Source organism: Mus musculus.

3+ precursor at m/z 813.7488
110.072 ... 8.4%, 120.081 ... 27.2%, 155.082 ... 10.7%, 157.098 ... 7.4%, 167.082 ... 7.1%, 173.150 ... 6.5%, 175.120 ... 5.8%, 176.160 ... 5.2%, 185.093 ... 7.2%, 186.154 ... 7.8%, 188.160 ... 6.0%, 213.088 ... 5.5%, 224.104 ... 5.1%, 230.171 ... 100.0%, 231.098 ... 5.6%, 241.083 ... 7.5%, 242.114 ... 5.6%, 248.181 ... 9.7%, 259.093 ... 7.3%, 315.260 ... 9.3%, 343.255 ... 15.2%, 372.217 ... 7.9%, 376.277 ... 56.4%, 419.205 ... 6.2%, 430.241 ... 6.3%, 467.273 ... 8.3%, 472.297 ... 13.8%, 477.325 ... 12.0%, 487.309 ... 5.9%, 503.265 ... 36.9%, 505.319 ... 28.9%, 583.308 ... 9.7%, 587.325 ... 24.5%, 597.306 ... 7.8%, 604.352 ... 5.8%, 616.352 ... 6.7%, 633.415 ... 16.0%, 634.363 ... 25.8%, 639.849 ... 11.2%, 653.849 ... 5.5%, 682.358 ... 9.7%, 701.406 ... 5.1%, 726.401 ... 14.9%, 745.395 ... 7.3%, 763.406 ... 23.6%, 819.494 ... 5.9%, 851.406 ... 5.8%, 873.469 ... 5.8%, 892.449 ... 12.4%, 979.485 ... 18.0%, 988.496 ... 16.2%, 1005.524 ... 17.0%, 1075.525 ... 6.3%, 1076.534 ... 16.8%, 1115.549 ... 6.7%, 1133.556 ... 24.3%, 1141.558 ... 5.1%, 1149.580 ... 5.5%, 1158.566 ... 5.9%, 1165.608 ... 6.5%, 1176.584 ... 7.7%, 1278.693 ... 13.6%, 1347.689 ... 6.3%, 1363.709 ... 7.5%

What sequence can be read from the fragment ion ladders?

The precursor's neutral mass is 2438.225 Da, given m/z 813.7488 and charge 3+.

y-ion series, C-terminus onward, starting at 19.018 (water plus a proton):
y1 376.277: +357.259 = K(+229.16)
y2 505.319: +129.042 = E
y3 634.363: +129.044 = possibly E
y4 763.406: +129.043 = E
y5 892.449: +129.043 = E
y6 979.485: +87.036 = S
y7 1076.534: +97.049 = P
y8 1133.556: +57.022 = G
y10 1347.689: +214.133 = possibly L/I + T
Last y -> MH+ (whole peptide): 1091.54 = a gap, left open

The b series goes from the N-terminus, and its starting value is a proton (1.007):
b1 343.255: +342.248 = L/I with the terminal +229.16
b2 472.297: +129.042 = E
b3 587.325: +115.028 = D
b 1005.524: +418.199 = a gap, left open
b 1363.709: +358.185 = a gap, left open

Joining the ladders at b 1005.524 and y 1347.689: 87.03 = S

Combined: [TMT6plex]-LED<gap 418.199>S<gap 214.133>GPSEE<gap 129.044>EK[TMT6plex]. These steps give only the mass of each gap. Any L could be I.

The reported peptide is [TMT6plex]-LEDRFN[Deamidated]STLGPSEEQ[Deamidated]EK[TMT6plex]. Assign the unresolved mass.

418.199 = RFN[Deamidated] (calculated 418.196)
214.133 = TL (calculated 214.132)
129.044 = Q[Deamidated] (calculated 129.043)
Peptide mass: 2438.222 Da (calculated).

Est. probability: 0.99
Marked peaks: 120.081 -> immonium F; 155.082 -> int GP; 157.098 -> int PS-28; 167.082 -> int PS-18; 185.093 -> int PS; 224.104 -> int GPS-18; 230.171 -> cleaved tag; 231.098 -> int EE-28; 241.083 -> int EE-18; 242.114 -> int GPS; 259.093 -> int EE; 315.260 -> a1; 343.255 -> b1; 372.217 -> b4^2; 376.277 -> y1; 419.205 -> int DRF; 472.297 -> b2; 487.309 -> y2-18; 503.265 -> b6^2; 505.319 -> y2; 587.325 -> b3; 597.306 -> b8^2; 616.352 -> y3-18; 634.363 -> y3; 653.849 -> b9^2; 682.358 -> b10^2; 726.401 -> b4-17; 745.395 -> y4-18; 763.406 -> y4; 873.469 -> b5-17; 892.449 -> y5; 979.485 -> y6; 988.496 -> b6-17; 1005.524 -> b6; 1075.525 -> b7-17; 1076.534 -> y7; 1115.549 -> y8-18; 1133.556 -> y8; 1176.584 -> b8-17; 1347.689 -> y10; 1363.709 -> b10